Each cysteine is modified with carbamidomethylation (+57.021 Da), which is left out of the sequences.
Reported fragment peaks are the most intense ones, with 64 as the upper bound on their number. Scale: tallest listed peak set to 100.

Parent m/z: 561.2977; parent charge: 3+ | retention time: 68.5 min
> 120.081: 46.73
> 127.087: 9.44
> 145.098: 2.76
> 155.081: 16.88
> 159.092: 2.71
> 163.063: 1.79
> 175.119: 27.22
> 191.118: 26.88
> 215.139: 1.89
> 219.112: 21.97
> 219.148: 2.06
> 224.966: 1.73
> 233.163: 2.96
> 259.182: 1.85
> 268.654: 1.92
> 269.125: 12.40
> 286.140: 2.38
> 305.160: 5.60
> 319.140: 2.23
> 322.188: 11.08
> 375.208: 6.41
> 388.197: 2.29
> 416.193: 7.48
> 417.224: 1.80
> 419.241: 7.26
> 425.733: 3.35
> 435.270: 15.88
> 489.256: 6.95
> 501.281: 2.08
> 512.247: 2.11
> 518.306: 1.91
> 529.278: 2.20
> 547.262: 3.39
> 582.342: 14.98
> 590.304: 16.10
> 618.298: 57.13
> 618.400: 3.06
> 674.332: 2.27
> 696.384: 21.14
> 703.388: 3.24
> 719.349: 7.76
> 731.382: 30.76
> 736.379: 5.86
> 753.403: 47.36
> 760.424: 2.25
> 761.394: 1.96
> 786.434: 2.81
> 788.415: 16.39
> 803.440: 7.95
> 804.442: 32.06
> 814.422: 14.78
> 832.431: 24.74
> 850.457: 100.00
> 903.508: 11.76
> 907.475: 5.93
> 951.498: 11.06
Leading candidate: AFRNEITPGNFIFR, high
Calculated monoisotopic mass: 1680.8736 Da | Precursor error: -1.4 ppm | Intensity explained: 80% | Measured neutral mass: 1680.871 Da | Order not fixed by the main ion series: A1-F2, R3-N4
Assignments:
- imm(F), 120.08
- internal PG-CO, 127.09
- internal PG, 155.08
- y1, 175.12
- a2, 191.12
- internal IT, 215.14
- b2, 219.11
- internal PGN, 269.13
- y2-NH3, 305.16
- internal GNF, 319.14
- y2, 322.19
- internal PGNF, 416.19
- y7(2+), 425.73
- y3, 435.27
- b4, 489.26
- internal PGNFI, 529.28
- internal FRNE, 547.26
- y4, 582.34
- a5, 590.30
- b5, 618.30
- y5, 696.38
- a6, 703.39
- b6, 731.38
- y6-NH3, 736.38
- y6, 753.40
- b7-H2O, 814.42
- b7, 832.43
- y7, 850.46
- y8, 951.50

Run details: Sampled organism(s): Microbacterium sp. Sample details: strain: HG3. Digestion of the proteins employed trypsin. MS/MS acquired on Q Exactive HF.